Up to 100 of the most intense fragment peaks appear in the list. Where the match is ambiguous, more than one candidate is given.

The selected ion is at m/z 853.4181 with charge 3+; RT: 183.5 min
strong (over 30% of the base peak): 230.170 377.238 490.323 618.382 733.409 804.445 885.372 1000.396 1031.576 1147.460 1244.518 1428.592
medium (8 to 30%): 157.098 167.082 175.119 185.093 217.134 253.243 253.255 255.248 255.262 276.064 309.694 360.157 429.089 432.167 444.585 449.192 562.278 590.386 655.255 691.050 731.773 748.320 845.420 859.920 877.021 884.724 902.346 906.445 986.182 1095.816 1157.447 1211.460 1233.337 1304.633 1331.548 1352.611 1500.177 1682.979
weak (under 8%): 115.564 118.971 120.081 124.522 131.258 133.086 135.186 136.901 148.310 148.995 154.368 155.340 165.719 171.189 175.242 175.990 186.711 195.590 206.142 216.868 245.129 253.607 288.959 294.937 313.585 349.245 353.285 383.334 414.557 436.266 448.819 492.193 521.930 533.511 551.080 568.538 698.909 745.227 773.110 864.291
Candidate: (+229.16)-FLQN(+0.98)AIGGVPSPFDC(+57.02)YLC(+57.02)NR
How sure: 99%
Other possibilities: none
Molecular formula: C111[13C]4H173N28[15N]O33S2 | Theoretical neutral mass: 2557.2297 Da | Precursor mass error: +1.1 ppm | Bond coverage: 15 of 19 | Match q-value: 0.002 | Protein: Cystathionine gamma-lyase (A0A3Q2CUV2) | Location: 244-263 | Taxon: Cyprinodon variegatus | Order not shown by the fragments: I6-G8, C15-Y16, C18-N19
Peak identities: y1 175.119, y3 449.192, y4 562.278, y6 885.372, y7 1000.396, y8 1147.460, y9 1244.518, y10 1331.548, y11 1428.592, b1 377.238, b2 490.323, b3 618.382, b4 733.409, b5 804.445, b8 1031.576, y3-17 432.167, y7-17^2+ 492.193, a1 349.245, a3 590.386, int GV 157.098, int PS-18 167.082, int PS 185.093, int PF-28 217.134, int PF 245.129, int DC(+57.02) 276.064, int PFD 360.157, immonium F 120.081, tag ion 230.170

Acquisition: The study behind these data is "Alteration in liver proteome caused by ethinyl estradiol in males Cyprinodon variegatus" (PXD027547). The sample material stems from Cyprinodon variegatus. Enzyme: trypsin. What were the spectra measured on? LTQ Orbitrap Elite.